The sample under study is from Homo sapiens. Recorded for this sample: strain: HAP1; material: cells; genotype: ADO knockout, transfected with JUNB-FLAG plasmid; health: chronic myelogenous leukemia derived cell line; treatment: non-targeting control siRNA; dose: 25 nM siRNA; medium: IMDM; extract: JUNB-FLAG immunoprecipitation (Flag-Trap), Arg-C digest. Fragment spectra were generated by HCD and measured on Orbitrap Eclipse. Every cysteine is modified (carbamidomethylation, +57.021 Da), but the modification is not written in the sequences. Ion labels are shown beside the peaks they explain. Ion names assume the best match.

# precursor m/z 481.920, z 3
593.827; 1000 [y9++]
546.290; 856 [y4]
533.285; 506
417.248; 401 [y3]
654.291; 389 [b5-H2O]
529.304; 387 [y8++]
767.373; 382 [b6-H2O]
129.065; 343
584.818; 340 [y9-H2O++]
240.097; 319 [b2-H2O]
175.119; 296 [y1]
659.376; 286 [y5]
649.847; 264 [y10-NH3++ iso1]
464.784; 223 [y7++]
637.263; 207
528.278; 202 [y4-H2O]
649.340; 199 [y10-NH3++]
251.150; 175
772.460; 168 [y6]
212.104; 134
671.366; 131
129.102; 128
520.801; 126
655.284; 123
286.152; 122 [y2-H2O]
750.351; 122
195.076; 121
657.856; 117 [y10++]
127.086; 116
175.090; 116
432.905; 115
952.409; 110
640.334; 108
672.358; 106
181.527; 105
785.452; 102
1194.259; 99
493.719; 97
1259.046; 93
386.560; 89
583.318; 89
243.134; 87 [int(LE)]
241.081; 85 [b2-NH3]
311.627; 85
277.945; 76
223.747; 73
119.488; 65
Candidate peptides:
1. EQEERLLELER, probability 99%
Modified residues: none; Chemical formula: C60H102N18O23; Monoisotopic mass: 1442.7365 Da; Intensity explained: 62%; Bond coverage: 9 of 10; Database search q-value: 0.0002; Source protein: Golgin subfamily A member 2 (GOLGA2, Q08379); Protein positions: 499-509; Taxon: Homo sapiens; Neutral mass: 1442.738 Da; Order not shown by the fragments: L9-E10